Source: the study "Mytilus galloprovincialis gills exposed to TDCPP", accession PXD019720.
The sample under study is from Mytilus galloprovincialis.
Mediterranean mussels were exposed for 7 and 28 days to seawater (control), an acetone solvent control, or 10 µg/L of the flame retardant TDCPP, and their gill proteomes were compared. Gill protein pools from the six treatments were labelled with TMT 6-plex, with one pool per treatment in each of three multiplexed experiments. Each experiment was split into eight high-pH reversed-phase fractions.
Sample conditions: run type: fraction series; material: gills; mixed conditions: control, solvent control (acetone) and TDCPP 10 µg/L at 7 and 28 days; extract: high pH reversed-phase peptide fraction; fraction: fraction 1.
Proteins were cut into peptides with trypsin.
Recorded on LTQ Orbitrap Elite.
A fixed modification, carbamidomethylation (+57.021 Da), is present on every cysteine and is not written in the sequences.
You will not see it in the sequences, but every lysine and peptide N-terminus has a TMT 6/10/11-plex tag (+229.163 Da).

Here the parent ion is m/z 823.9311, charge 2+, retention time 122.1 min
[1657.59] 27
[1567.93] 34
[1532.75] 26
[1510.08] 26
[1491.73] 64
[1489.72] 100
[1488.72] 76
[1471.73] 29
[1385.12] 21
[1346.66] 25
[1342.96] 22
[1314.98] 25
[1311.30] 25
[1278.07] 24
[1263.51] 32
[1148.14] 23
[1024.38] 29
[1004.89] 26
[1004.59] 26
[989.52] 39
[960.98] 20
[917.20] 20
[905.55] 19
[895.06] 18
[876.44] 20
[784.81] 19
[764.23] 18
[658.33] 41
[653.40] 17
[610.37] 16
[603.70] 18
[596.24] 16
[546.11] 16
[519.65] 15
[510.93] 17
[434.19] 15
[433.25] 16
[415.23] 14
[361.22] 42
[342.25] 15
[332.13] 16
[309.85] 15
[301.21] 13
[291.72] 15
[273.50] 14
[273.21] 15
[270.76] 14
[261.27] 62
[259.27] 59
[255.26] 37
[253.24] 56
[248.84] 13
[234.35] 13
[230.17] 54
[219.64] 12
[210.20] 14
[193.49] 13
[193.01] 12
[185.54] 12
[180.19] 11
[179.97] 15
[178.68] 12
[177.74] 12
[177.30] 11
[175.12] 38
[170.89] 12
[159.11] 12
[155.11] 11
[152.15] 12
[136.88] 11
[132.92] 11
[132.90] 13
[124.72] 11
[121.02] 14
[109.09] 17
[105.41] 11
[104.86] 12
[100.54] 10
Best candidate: ANQDLASELDSVR - 0.90
Modified residues: only the fixed ones; Chemical formula: C65[13C]4H116N19[15N]O26; Theoretical neutral mass: 1645.8474 Da; Precursor mass error: +0.1 ppm; Matched intensity: 16%; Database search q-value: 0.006; Organism: Mytilus galloprovincialis; Observed mass: 1645.848 Da
Identified fragments:
- 230.17: tag ion
- 361.22: y3
- 658.33: b4
- 989.52: y9
- 175.12: y1
- 1346.66: y12
- 876.44: y8
- 273.21: a1
- 301.21: b1